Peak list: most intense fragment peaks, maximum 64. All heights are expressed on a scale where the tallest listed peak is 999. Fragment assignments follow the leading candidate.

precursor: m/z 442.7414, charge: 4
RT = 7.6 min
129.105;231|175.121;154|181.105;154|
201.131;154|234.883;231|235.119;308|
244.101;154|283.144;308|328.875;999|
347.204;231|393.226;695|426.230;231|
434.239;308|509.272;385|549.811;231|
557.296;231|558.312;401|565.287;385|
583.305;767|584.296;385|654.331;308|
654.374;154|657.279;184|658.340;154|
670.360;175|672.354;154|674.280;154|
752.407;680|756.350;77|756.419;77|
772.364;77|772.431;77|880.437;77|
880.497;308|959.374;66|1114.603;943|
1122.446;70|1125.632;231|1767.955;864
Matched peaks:
y1	175.121
int PH	235.119
b5-H2O++	283.144
y3	393.226
b11+++	426.230
b10++	557.296
b5-H2O	565.287
b5	583.305
b6	654.331
y6	752.407
y7	880.497
y9	1114.603
Plausible peptides:
1. NRPQSAPHKPYVAFR: very strong, 99%
Modifications: none
Chemical formula: C80H122N26O20
Calculated mass: 1766.9329 Da
Precursor error: +2.0 ppm
Bond coverage: 8 of 14

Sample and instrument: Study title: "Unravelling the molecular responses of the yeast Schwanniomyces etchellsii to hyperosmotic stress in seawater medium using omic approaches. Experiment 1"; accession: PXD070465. Sample conditions: organism: Schwanniomyces etchellsii; strain: CECT 11406; material: yeast cells. Protein digestion was performed with trypsin. The mass spectrometer used for acquisition was TripleTOF 6600+.